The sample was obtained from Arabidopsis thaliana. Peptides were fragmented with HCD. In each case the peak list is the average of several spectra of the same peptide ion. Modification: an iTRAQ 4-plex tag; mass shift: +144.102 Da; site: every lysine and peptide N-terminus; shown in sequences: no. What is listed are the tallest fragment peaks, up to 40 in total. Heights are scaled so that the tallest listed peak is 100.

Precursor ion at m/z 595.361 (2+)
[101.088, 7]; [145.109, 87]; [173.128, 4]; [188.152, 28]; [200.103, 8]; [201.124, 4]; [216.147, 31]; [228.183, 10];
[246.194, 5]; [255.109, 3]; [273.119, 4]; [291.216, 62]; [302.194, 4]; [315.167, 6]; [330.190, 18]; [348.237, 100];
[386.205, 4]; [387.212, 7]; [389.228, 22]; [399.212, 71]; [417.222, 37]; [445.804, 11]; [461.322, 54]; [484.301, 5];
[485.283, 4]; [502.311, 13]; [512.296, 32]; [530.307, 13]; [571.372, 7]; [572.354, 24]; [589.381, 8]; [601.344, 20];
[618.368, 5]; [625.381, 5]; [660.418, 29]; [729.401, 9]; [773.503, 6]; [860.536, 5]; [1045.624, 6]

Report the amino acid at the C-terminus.
K (lysine).

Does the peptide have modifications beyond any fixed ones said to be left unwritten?
Modifications to report: none.

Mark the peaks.
145.11: tag ion, 173.13: int SL-CO, 188.15: a1, 200.10: int AQ, 201.12: int SL, 216.15: b1, 291.22: y1, 302.19: a2, 315.17: int NSL, 330.19: b2, 348.24: y2, 386.21: int NSLA, 389.23: a3, 399.21: b3-H2O, 417.22: b3, 461.32: y3, 502.31: a4, 512.30: b4-H2O, 530.31: b4, 571.37: y4-H2O, 572.35: y4-NH3, 589.38: y4, 601.34: b5, 660.42: y5, 729.40: b6, 773.50: y6, 860.54: y7

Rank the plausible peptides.
ANSLAQLGK [99%]

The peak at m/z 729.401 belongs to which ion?
m/z 729.401 represents b6, namely the first 6 residues (ANSLAQ), charge 1+.

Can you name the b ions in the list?
b1, b2, b3, b4, b5 and b6.

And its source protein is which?
Fructose-bisphosphate aldolase 1, chloroplastic (FBA1, Q9SJU4), residues 370 to 378; the same sequence is also encoded elsewhere (other genes: 2).

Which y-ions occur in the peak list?
y1, y2, y3, y4, y5, y6 and y7.